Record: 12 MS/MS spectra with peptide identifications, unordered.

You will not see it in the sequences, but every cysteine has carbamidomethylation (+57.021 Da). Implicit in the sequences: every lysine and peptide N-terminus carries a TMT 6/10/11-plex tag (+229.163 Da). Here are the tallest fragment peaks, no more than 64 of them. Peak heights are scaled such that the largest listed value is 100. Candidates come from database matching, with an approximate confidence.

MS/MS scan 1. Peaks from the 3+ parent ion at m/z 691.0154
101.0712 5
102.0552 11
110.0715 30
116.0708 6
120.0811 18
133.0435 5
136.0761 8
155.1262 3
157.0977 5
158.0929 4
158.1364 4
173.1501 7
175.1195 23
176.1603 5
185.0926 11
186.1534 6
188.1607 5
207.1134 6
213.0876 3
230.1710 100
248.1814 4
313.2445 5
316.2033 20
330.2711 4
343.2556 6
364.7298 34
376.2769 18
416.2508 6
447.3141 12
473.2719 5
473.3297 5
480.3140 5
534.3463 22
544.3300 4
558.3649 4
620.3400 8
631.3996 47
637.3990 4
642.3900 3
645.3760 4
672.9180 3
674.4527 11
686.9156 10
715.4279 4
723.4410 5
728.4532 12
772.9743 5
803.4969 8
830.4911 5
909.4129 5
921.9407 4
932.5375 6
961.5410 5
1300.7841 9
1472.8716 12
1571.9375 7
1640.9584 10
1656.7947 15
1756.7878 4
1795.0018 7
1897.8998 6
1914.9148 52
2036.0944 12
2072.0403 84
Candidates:
- WGFCETEEEAAKR 0.90
Calculated monoisotopic mass: 2070.0246 Da
From protein: Protein sel-1 homolog 1 (SEL1L, Q9UBV2)
Residues: 165-177
Neutral mass: 2070.024 Da
Stretches of unproven order: C4-E5, T6-E7, A10-K12
Fragment assignments: 102.0552 -> imm. E | 120.0811 -> imm. F | 133.0435 -> imm. C(cam) | 158.0929 -> y1-NH3+ | 175.1195 -> y1+ | 230.1710 -> intact tag | 416.2508 -> b1+ | 473.2719 -> b2+ | 620.3400 -> b3+ | 674.4527 -> y4+ | 803.4969 -> y5+ | 909.4129 -> b5+ | 932.5375 -> y6+

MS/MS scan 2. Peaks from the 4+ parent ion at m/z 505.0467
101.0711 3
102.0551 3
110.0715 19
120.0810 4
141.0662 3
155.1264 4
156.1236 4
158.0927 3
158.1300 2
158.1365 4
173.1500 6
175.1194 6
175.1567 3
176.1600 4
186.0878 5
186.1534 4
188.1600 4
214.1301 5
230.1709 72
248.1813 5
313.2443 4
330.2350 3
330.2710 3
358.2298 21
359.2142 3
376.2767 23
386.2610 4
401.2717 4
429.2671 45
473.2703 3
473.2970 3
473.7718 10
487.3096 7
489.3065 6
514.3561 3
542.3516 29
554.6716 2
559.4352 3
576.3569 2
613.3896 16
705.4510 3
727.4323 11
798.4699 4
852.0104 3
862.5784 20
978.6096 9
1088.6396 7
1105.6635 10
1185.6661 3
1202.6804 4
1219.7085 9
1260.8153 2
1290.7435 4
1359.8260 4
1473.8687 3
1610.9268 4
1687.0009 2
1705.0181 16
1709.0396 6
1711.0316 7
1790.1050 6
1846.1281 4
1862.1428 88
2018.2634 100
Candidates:
- QALANANQDKEK 0.99
Calculated monoisotopic mass: 2016.1572 Da
From protein: Bridge-like lipid transfer protein family member 3A (BLTP3A, Q6BDS2)
Residues: 1415-1426
Neutral mass: 2016.158 Da
Stretches of unproven order: K10-E11
Fragment assignments: 101.0711 -> imm. Q | 102.0551 -> imm. E | 230.1709 -> intact tag | 330.2350 -> a1+ | 358.2298 -> b1+ | 376.2767 -> y1+ | 401.2717 -> a2+ | 429.2671 -> b2+ | 487.3096 -> y2-H2O+ | 489.3065 -> y4++ | 514.3561 -> a3+ | 542.3516 -> b3+ | 613.3896 -> b4+ | 727.4323 -> b5+ | 798.4699 -> b6+ | 862.5784 -> y3+ | 1088.6396 -> y5-NH3+ | 1105.6635 -> y5+ | 1202.6804 -> y6-NH3+ | 1219.7085 -> y6+ | 1290.7435 -> y7+

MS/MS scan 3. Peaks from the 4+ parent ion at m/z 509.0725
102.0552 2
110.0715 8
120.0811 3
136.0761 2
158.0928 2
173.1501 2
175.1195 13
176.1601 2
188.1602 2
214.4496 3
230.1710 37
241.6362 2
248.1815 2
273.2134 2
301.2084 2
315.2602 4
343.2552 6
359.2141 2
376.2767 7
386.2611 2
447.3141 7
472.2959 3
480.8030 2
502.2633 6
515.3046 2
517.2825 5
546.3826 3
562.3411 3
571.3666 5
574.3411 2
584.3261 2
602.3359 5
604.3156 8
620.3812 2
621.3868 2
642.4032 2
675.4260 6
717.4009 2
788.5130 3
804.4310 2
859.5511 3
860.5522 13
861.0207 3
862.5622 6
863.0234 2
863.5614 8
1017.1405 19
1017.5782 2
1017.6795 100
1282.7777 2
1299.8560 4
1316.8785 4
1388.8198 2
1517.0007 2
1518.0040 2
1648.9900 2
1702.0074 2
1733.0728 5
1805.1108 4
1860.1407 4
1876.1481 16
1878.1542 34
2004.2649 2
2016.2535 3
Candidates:
- ASESISLKNLKR 0.90
Calculated monoisotopic mass: 2032.2613 Da
From protein: LIM domain only protein 7 (LMO7, Q8WWI1)
Residues: 1184-1195
Neutral mass: 2032.261 Da
Stretches of unproven order: S2-E3, L7-N9, L10-K11
Fragment assignments: 102.0552 -> imm. E | 158.0928 -> y1-NH3+ | 175.1195 -> y1+ | 230.1710 -> intact tag | 273.2134 -> a1+ | 301.2084 -> b1+ | 517.2825 -> b3+ | 604.3156 -> b4+ | 717.4009 -> b5+ | 804.4310 -> b6+ | 1017.1405 -> p++ | 1299.8560 -> y7-NH3+ | 1316.8785 -> y7+ | 1388.8198 -> b9+ | 1517.0007 -> y9+ | 1518.0040 -> y9+ iso1 | 1733.0728 -> y11+

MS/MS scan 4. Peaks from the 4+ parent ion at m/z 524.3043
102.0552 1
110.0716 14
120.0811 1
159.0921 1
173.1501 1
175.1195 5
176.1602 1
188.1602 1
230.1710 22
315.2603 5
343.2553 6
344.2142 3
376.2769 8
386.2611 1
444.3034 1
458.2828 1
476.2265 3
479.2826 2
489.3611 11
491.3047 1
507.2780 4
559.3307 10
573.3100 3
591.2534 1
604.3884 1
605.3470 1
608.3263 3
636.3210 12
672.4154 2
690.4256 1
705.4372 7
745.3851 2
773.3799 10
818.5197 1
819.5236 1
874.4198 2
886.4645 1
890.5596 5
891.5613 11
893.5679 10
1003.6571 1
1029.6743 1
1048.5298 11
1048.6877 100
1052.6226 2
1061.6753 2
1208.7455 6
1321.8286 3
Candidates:
- NYEHLFKVNDK 0.99
Calculated monoisotopic mass: 2093.1878 Da
Neutral mass: 2093.188 Da
Stretches of unproven order: K7-V8
Fragment assignments: 102.0552 -> imm. E | 110.0716 -> imm. H | 120.0811 -> imm. F | 230.1710 -> intact tag | 344.2142 -> b1+ | 376.2769 -> y1+ | 479.2826 -> a2+ | 491.3047 -> y2+ | 507.2780 -> b2+ | 605.3470 -> y3+ | 608.3263 -> a3+ | 636.3210 -> b3+ | 745.3851 -> a4+ | 773.3799 -> b4+ | 886.4645 -> b5+ | 1061.6753 -> y5+ | 1208.7455 -> y6+ | 1321.8286 -> y7+

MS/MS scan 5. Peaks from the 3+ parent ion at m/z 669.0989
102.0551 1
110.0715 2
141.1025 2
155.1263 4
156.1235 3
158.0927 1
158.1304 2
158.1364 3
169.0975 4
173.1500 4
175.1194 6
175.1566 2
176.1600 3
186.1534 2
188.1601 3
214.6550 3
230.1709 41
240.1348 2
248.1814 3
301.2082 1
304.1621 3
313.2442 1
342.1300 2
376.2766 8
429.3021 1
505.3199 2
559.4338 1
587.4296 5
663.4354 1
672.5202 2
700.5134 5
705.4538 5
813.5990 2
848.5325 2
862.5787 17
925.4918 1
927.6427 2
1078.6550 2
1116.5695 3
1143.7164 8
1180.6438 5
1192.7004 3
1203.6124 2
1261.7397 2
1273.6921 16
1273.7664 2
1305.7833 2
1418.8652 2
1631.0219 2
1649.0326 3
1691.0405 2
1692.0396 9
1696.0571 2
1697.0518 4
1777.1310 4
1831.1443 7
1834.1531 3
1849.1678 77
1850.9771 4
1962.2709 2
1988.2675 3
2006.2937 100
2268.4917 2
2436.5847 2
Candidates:
- KLINTDKEK 0.90
Calculated monoisotopic mass: 2004.2755 Da
From protein: Protein transport protein Sec24C (SEC24C, P53992)
Residues: 662-670
Neutral mass: 2004.275 Da
Stretches of unproven order: T5-D6
Fragment assignments: 102.0551 -> imm. E | 230.1709 -> intact tag | 376.2766 -> y1+ | 505.3199 -> y2+ | 559.4338 -> a1+ | 587.4296 -> b1+ | 672.5202 -> a2+ | 700.5134 -> b2+ | 813.5990 -> b3+ | 862.5787 -> y3+ | 927.6427 -> b4+ | 1078.6550 -> y5+ | 1143.7164 -> b6+ | 1192.7004 -> y6+ | 1305.7833 -> y7+ | 1418.8652 -> y8+

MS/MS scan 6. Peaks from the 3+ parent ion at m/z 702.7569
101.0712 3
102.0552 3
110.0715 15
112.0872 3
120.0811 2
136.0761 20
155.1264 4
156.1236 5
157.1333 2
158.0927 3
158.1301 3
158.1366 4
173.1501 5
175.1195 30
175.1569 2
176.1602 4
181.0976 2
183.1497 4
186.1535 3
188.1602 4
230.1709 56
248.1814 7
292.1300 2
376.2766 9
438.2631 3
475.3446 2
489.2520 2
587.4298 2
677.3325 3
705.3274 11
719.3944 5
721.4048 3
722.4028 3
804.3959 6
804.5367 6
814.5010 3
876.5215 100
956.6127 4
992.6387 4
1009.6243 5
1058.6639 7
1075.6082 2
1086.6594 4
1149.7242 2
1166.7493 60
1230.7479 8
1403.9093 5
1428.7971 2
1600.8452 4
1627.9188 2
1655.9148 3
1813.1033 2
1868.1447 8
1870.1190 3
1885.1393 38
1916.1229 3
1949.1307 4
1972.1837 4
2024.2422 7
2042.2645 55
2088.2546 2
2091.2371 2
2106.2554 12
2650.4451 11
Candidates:
- SKSDPIM(ox)LLKDR 0.90
Calculated monoisotopic mass: 2105.2487 Da
From protein: Pyruvate dehydrogenase E1 component subunit alpha, somatic form, mitochondrial (PDHA1, P08559)
Residues: 312-323
Neutral mass: 2105.249 Da
Stretches of unproven order: S1-D4, P5-I6, M7-D11
Fragment assignments: 112.0872 -> imm. R-NH3 | 158.0927 -> y1-NH3+ | 175.1195 -> y1+ | 230.1709 -> intact tag | 876.5215 -> b4+ | 956.6127 -> y6-CH4SO+ | 1058.6639 -> a6+ | 1086.6594 -> b6+ | 1166.7493 -> y8-CH4SO+ | 1230.7479 -> y8+ | 1868.1447 -> b11-CH4SO+ | 2106.2554 -> p+

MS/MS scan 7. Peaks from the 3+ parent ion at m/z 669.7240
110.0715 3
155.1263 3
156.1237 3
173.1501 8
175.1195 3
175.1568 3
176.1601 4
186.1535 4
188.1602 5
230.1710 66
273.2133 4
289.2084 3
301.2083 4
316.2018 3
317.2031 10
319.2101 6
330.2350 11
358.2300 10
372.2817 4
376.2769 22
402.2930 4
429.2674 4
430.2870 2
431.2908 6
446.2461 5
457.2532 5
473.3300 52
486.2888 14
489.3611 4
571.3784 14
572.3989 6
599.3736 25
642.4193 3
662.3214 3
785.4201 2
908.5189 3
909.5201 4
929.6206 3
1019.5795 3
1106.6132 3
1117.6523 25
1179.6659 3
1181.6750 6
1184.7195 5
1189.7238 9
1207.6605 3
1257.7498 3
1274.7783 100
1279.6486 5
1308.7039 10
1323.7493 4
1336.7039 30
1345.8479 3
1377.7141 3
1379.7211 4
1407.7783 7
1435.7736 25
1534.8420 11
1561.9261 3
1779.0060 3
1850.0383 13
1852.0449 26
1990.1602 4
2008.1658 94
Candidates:
- SESEKSTEVVPK 0.99
Calculated monoisotopic mass: 2006.1504 Da
From protein: Histone-lysine N-methyltransferase NSD3 (NSD3, Q9BZ95)
Residues: 585-596
Neutral mass: 2006.150 Da
Stretches of unproven order: S3-E4
Fragment assignments: 230.1710 -> intact tag | 289.2084 -> a1+ | 317.2031 -> b1+ | 376.2769 -> y1+ | 446.2461 -> b2+ | 473.3300 -> y2+ | 486.2888 -> y7-NH3++ | 572.3989 -> y3+ | 662.3214 -> b4+ | 1019.5795 -> b5+ | 1106.6132 -> b6+ | 1179.6659 -> a7+ | 1207.6605 -> b7+ | 1308.7039 -> a8+ | 1336.7039 -> b8+ | 1345.8479 -> y8+ | 1407.7783 -> a9+ | 1435.7736 -> b9+ | 1534.8420 -> b10+ | 1561.9261 -> y10+

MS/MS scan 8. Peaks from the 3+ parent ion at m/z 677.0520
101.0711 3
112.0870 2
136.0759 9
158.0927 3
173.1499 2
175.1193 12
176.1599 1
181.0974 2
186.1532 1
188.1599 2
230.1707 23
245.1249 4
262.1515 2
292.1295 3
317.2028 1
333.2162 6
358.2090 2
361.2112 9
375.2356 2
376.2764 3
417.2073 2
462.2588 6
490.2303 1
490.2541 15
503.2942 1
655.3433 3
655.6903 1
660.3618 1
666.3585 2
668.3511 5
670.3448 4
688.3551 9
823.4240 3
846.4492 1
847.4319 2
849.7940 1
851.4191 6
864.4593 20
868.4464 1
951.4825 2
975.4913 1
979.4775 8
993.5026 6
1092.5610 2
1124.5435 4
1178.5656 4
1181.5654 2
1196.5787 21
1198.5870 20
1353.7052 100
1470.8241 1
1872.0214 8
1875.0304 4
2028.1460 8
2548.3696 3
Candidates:
- SLEAASEKYSEK 0.90
Calculated monoisotopic mass: 2028.1348 Da
From protein: Tropomyosin alpha-4 chain (TPM4, P67936)
Residues: 170-181
Neutral mass: 2028.134 Da
Stretches of unproven order: L2-E3, A4-E11
Fragment assignments: 136.0759 -> imm. Y | 230.1707 -> intact tag | 317.2028 -> b1+ | 376.2764 -> y1+ | 1470.8241 -> y9+

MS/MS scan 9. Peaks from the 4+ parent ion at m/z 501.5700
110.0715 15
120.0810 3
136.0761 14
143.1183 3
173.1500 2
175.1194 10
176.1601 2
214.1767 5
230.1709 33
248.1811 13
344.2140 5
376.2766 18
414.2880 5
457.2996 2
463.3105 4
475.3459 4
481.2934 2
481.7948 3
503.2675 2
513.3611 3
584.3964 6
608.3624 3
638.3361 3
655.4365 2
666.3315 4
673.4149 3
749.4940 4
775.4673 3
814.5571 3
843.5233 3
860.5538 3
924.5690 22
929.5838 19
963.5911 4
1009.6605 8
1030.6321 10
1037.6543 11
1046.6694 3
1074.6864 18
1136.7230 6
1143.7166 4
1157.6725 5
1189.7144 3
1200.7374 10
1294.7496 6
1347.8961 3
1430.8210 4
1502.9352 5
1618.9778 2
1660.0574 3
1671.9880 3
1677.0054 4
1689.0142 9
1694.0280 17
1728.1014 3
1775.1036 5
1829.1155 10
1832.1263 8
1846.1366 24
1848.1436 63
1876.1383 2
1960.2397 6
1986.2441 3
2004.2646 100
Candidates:
- NLKDTLGLGKTR 0.99
Calculated monoisotopic mass: 2002.2507 Da
From protein: Cytoplasmic protein NCK2 (NCK2, O43639)
Residues: 70-81
Neutral mass: 2002.251 Da
Stretches of unproven order: L8-K10
Fragment assignments: 175.1194 -> y1+ | 230.1709 -> intact tag | 344.2140 -> b1+ | 457.2996 -> b2+ | 673.4149 -> y4-NH3+ | 814.5571 -> b3+ | 843.5233 -> y6-NH3+ | 860.5538 -> y6+ | 929.5838 -> b4+ | 1030.6321 -> b5+ | 1074.6864 -> y8+ | 1143.7166 -> b6+ | 1189.7144 -> y9+ | 1200.7374 -> b7+ | 1660.0574 -> y11+ | 1728.1014 -> b10+

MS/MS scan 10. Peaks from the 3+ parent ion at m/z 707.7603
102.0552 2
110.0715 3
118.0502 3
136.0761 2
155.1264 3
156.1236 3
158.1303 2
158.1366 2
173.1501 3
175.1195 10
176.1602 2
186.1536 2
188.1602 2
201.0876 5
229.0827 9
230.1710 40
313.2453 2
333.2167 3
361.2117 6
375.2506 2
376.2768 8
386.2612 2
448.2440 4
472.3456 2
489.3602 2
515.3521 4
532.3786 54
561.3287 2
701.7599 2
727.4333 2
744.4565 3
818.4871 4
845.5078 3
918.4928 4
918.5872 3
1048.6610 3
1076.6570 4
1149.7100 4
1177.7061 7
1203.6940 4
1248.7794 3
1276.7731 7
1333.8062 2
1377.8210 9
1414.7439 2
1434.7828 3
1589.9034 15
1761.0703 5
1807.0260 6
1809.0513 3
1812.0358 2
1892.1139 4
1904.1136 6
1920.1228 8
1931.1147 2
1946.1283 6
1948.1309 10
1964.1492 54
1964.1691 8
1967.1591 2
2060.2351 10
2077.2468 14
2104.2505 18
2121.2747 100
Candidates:
- MSLKGTTVTPDKR 0.99
Calculated monoisotopic mass: 2120.2596 Da
From protein: Proteasomal ubiquitin receptor ADRM1 (ADRM1, Q16186)
Residues: 31-43
Neutral mass: 2120.259 Da
Stretches of unproven order: G5-T6, P10-D11
Fragment assignments: 175.1195 -> y1+ | 230.1710 -> intact tag | 333.2167 -> a1+ | 361.2117 -> b1+ | 448.2440 -> b2+ | 515.3521 -> y2-NH3+ | 532.3786 -> y2+ | 561.3287 -> b3+ | 701.7599 -> p-H2O+++ | 727.4333 -> y4-NH3+ | 744.4565 -> y4+ | 845.5078 -> y5+ | 918.5872 -> b4+ | 1048.6610 -> a6+ | 1076.6570 -> b6+ | 1149.7100 -> a7+ | 1177.7061 -> b7+ | 1203.6940 -> y9+ | 1248.7794 -> a8+ | 1276.7731 -> b8+ | 1377.8210 -> b9+ | 1589.9034 -> b11+ | 1761.0703 -> y12+ | 2121.2747 -> p+

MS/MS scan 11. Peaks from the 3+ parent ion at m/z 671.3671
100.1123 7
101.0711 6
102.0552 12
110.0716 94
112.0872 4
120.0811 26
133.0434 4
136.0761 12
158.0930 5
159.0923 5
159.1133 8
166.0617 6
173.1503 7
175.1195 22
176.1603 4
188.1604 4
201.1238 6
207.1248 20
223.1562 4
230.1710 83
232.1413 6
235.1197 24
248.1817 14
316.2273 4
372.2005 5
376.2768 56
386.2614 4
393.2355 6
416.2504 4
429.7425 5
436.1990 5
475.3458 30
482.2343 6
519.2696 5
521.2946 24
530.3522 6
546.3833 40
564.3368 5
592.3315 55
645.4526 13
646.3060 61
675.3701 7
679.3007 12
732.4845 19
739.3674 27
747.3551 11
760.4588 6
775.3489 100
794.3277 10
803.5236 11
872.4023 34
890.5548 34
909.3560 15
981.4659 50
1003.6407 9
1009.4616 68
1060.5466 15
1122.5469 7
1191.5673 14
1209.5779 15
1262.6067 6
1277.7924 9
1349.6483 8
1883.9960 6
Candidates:
- WDDEPHISASVAVK 0.99
Calculated monoisotopic mass: 2011.0780 Da
From protein: Zinc finger protein 638 (ZNF638, Q14966)
Residues: 104-117
Neutral mass: 2011.079 Da
Stretches of unproven order: none
Fragment assignments: 102.0552 -> imm. E | 110.0716 -> imm. H | 159.0923 -> imm. W | 201.1238 -> int IS | 207.1248 -> int PH-CO | 230.1710 -> intact tag | 235.1197 -> int PH | 376.2768 -> y1+ | 416.2504 -> b1+ | 475.3458 -> y2+ | 546.3833 -> y3+ | 645.4526 -> y4+ | 646.3060 -> b3+ | 732.4845 -> y5+ | 747.3551 -> a4+ | 775.3489 -> b4+ | 803.5236 -> y6+ | 872.4023 -> b5+ | 890.5548 -> y7+ | 981.4659 -> a6+ | 1003.6407 -> y8+ | 1009.4616 -> b6+ | 1122.5469 -> b7+ | 1191.5673 -> b8-H2O+ | 1209.5779 -> b8+ | 1262.6067 -> b9-H2O+ | 1349.6483 -> b10-H2O+

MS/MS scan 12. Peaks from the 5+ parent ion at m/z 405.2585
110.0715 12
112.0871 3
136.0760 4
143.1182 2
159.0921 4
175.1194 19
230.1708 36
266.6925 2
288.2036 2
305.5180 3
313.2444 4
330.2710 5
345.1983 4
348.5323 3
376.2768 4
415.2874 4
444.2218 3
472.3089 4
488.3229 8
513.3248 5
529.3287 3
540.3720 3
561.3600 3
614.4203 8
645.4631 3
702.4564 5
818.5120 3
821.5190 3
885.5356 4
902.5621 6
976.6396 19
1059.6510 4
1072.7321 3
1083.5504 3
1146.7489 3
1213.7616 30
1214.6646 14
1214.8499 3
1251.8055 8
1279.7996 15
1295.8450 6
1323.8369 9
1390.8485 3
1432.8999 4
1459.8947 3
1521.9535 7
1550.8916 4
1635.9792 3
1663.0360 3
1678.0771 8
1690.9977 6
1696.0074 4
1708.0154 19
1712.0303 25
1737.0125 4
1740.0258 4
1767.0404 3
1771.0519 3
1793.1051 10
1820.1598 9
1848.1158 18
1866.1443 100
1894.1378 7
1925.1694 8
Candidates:
- DKYGKPNKR 0.90
Calculated monoisotopic mass: 2021.2557 Da
From protein: Hepatoma-derived growth factor-related protein 2 (HDGFL2, Q7Z4V5)
Residues: 66-74
Neutral mass: 2021.256 Da
Stretches of unproven order: Y3-K5, P6-N7
Fragment assignments: 112.0871 -> imm. R-NH3 | 136.0760 -> imm. Y | 175.1194 -> y1+ | 230.1708 -> intact tag | 266.6925 -> y2++ | 345.1983 -> b1+ | 702.4564 -> b2+ | 1251.8055 -> a5+ | 1279.7996 -> b5+ | 1678.0771 -> y8+

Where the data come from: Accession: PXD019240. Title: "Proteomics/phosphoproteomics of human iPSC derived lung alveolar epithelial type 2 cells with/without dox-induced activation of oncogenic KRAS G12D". Sample species: Homo sapiens. Protein digestion was performed with trypsin. Spectra were acquired on Q Exactive HF-X. Charge deconvolution was applied to those fragments whose charge was readable.